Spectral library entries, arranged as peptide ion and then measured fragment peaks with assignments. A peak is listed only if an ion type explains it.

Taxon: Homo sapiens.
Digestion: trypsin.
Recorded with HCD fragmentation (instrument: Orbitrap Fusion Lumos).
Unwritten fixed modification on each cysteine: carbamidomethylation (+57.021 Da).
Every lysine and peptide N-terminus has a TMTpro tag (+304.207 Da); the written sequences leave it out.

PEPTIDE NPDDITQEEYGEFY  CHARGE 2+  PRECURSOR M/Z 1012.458
120.081=42 <immonium F>
136.076=32 <immonium Y>
182.081=17 <y1>
187.071=13 <int(GE)>
221.092=13 <int(YG)>
230.113=15 <int(TQ)>
241.081=9 <int(EE-H2O)>
249.123=5 <int(EF-CO)>
258.108=16 <int(QE)>
259.092=9 <int(EE)>
277.118=5 <int(EF)>
305.214=4 <tag ion>
328.113=5 <int(PDD)>
329.149=33 <y2>
334.139=7 <int(GEF)>
350.134=22 <int(EYG)>
359.156=13 <int(TQE)>
369.140=6 <int(QEE-H2O)>
387.150=8 <int(QEE)>
391.262=4 <a1>
419.257=65 <b1>
479.177=4 <int(EEYG)>
488.198=7 <int(TQEE)>
497.203=6 <y4-H2O>
631.337=19 <b3>
746.364=100 <b4>
831.453=7 <a5>
859.448=89 <b5>
942.485=17 <b6-H2O>
960.495=53 <b6>
1060.559=5 <a7>
1070.543=8 <b7-H2O>
1088.553=29 <b7>
1189.604=4 <a8>
1217.597=31 <b8>
1318.641=4 <a9>
1329.615=4 <b9-NH3>
1346.639=37 <b9>
1509.705=6 <b10>
Posterior probability: 99%